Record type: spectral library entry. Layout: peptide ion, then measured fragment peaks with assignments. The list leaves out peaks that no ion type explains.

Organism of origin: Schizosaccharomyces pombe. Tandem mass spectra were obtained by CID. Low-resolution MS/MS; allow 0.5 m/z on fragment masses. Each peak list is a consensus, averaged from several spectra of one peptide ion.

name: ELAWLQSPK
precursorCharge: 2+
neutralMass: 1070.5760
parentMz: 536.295
mz: [244.20, 331.10, 459.20, 460.30, 500.40, 572.30, 573.40, 595.20, 596.20, 613.40, 758.40, 759.40, 810.30, 829.50, 830.40]
i: [36, 232, 301, 43, 110, 999, 150, 228, 37, 42, 151, 36, 31, 126, 48]
label: ["y2", "y3", "y4", "y4 iso1", "b4", "y5", "y5 iso1", "b5-18", "b5-18 iso1", "b5", "y6", "y6 iso1", "b7-18", "y7", "y7 iso1"]
Confidence: secure

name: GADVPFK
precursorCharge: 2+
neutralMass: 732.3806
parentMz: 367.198
mz: [129.10, 147.10, 244.20, 294.20, 315.20, 343.10, 358.30, 391.20, 392.30, 440.20, 490.30, 605.30, 606.30]
i: [110, 11, 49, 12, 75, 154, 161, 297, 12, 12, 96, 999, 48]
label: ["b2", "y1", "b3", "y2", "a4", "b4", "prec-18(2+)", "y3", "y3 iso1", "b5", "y4", "y5", "y5 iso1"]
Confidence: secure